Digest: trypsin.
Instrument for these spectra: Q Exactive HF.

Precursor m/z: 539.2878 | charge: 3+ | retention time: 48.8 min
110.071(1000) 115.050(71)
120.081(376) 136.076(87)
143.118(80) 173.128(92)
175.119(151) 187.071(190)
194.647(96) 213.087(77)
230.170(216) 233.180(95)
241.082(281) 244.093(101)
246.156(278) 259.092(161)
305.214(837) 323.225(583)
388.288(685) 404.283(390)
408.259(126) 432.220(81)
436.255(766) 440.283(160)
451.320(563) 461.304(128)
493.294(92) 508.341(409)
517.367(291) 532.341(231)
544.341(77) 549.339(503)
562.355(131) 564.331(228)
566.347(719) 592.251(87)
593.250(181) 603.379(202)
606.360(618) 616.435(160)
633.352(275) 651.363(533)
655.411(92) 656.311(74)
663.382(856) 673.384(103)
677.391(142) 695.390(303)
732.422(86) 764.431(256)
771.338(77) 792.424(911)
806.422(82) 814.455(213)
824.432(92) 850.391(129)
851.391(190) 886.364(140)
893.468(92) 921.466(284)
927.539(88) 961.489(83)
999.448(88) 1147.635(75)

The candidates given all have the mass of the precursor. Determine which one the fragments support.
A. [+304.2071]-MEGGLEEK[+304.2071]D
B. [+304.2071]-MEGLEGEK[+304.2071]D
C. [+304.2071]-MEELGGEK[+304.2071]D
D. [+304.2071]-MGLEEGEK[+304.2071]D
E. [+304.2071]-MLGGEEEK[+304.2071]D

The answer is E. In terms of matched b and y ions, the counts are 6 for A, 4 for B, 4 for C, 5 for D and 9 for E.

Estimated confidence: 99%
Peak labels:
mz,ion
244.09,int GGE
305.21,whole tag
408.26,a1
436.26,b1
549.34,b2
566.35,y2
606.36,b3
663.38,b4
695.39,y3
764.43,a5
792.42,b5
806.42,y4-H2O
824.43,y4
893.47,a6
921.47,b6